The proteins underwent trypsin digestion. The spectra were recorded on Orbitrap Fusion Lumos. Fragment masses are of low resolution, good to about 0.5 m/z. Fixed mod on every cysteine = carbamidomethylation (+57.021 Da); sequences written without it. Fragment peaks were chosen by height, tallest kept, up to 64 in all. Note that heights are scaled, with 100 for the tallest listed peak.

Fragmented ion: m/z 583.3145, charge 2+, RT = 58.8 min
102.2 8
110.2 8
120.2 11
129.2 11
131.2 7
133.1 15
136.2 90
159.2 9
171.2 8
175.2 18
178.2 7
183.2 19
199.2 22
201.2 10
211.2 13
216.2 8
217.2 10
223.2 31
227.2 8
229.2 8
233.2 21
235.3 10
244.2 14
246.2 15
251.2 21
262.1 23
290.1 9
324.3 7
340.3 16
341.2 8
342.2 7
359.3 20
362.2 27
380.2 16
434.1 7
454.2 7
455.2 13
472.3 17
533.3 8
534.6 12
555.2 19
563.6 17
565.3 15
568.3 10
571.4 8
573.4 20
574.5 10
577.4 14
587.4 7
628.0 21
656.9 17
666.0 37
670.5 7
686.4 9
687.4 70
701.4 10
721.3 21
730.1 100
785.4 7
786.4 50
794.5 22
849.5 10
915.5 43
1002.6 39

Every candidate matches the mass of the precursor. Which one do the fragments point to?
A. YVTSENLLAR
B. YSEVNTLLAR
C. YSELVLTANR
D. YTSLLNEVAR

Candidate B, YSEVNTLLAR. Matched b and y ions: 5 for A, 11 for B, 7 for C and 4 for D.

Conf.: high
Assigned peaks:
175.2  y1
223.2  a2
233.2  b2-H2O
246.2  y2
251.2  b2
359.3  y3
362.2  b3-H2O
380.2  b3
454.2  y4-H2O
472.3  y4
573.4  y5
670.5  y6-NH3
687.4  y6
786.4  y7
915.5  y8
1002.6  y9